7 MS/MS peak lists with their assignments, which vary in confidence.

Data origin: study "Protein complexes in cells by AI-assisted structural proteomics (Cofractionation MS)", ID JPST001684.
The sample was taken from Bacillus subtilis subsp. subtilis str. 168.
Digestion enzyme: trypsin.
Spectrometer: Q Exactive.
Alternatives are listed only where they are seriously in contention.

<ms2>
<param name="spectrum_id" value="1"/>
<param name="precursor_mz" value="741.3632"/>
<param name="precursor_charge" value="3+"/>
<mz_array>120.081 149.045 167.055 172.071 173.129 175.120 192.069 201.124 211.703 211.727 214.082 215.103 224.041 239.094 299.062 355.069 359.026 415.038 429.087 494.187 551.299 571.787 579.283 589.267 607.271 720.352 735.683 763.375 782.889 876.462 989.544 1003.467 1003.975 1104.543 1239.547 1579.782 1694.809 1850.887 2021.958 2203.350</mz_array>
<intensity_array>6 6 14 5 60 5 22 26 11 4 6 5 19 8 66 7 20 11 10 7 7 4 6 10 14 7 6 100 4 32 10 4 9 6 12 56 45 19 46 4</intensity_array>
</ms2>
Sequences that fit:
1. SLGNGVDPMDVIDKYGADSLR 90%
What each peak is: y1 175.120; y14 1579.782; y15 1694.809; y17 1850.887; y19 2021.958; b2 201.124; y7-H2O 763.375; a2 173.129; prec-NH3+++ 735.683; int GN 172.071; int VD 215.103

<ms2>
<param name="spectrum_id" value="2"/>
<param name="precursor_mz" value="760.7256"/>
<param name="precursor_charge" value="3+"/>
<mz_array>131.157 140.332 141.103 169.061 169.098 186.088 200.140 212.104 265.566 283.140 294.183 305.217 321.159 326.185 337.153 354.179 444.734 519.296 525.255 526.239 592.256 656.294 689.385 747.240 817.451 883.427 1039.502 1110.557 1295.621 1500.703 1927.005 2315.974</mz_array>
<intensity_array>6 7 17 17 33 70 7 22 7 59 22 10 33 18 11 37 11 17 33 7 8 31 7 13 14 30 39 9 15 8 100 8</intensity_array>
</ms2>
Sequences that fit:
1. ANPAPPVGPALGQAGVNIMGFC[+71.0371]K 90%
What each peak is: y2 321.159; y4 525.255; y5 656.294; y7 883.427; y9 1039.502; y10 1110.557; y12 1295.621; y19 1927.005; b2 186.088; b3 283.140; b4 354.179; b2-NH3 169.061; b4-NH3 337.153; a4 326.185; int PA-CO 141.103; int PA 169.098; int NP 212.104; int PPV 294.183; int PAPPVG 519.296

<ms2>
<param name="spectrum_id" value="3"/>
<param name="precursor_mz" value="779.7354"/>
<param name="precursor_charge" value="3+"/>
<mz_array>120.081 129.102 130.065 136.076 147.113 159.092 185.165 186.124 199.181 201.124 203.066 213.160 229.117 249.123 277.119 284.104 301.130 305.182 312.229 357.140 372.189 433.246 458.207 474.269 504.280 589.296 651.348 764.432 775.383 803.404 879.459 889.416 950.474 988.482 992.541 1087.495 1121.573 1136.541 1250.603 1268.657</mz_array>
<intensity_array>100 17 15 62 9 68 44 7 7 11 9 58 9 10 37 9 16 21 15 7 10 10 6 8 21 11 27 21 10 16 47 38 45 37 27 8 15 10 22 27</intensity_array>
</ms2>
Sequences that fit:
1. LVVWNGPM[Oxidation]GVFEIDLFAQGTK 98%
What each peak is: y1 147.113; y3 305.182; y4 433.246; y5 504.280; y6 651.348; y7 764.432; y8 879.459; y9 992.541; y11 1268.657; b2 213.160; b3 312.229; y1-H2O 129.102; a2 185.165; int ID-CO 201.124; int ID 229.117; int FE-CO 249.123; int FE 277.119; int WN 301.130; imm. F 120.081; imm. W 159.092

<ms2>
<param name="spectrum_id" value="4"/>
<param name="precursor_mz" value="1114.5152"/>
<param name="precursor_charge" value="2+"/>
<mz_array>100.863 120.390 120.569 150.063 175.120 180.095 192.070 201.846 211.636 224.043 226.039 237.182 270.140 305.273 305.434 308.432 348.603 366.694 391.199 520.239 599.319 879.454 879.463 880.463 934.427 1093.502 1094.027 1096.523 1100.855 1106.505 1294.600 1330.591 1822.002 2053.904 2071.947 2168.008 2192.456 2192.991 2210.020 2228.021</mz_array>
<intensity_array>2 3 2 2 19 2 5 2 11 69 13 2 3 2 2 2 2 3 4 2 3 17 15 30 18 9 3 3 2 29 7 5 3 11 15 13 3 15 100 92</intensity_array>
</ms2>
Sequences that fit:
1. RLAEEYGDRFVNEEESER 90%
What each peak is: y1 175.120; y3 391.199; y4 520.239; y10 1294.600; y17 2071.947; b5 599.319; b8 934.427; b17 2053.904; prec 2228.021

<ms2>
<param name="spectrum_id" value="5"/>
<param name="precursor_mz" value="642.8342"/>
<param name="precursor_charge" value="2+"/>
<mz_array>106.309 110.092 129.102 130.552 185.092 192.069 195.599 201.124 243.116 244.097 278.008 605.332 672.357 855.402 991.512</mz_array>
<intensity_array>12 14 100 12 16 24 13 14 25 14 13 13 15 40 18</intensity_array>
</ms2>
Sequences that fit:
1. KTTVTGVEM[Oxidation]FR 60%
What each peak is: y7 855.402

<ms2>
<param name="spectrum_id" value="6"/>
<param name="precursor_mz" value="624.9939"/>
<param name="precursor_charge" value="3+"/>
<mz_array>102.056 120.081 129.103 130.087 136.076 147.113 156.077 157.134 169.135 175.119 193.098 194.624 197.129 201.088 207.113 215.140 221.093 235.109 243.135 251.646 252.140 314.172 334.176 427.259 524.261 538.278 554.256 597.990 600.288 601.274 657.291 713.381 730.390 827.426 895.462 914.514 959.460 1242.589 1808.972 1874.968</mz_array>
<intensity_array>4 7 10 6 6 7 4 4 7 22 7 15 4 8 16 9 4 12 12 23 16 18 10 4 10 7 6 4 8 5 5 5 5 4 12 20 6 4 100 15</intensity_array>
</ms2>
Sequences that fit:
1. RM[Oxidation]LQEAVDALIDNGRR 90%
What each peak is: y1 175.119; y3++ 194.624; y4++ 251.646; y6 730.390; y8 914.514; b8 959.460; y4-NH3++ 243.135; y5-NH3 600.288; b8-CH4SO 895.462; imm. E 102.056

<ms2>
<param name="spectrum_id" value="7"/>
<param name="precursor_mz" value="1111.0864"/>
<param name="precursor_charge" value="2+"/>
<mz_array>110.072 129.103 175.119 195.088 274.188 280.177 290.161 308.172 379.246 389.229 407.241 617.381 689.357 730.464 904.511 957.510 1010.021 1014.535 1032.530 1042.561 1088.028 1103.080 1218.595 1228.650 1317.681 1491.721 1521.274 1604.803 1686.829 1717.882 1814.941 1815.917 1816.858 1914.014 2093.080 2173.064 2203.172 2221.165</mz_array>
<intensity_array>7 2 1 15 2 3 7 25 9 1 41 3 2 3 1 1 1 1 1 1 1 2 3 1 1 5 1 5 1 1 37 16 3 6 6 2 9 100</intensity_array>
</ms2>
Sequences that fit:
1. HGIVPIIC[+71.0371]VGETLEEREAGK 90%
What each peak is: y6 689.357; y9 1032.530; y11 1218.595; y12 1317.681; y13 1491.721; y14 1604.803; y15 1717.882; y16 1814.941; y17 1914.014; y17++ 957.510; y19++ 1042.561; b2 195.088; b3 308.172; b4 407.241; b6 617.381; b7 730.464; b8 904.511; y1-H2O 129.103; y9-H2O 1014.535; b3-H2O 290.161; b4-H2O 389.229; a3 280.177; a4 379.246; prec 2221.165; imm. H 110.072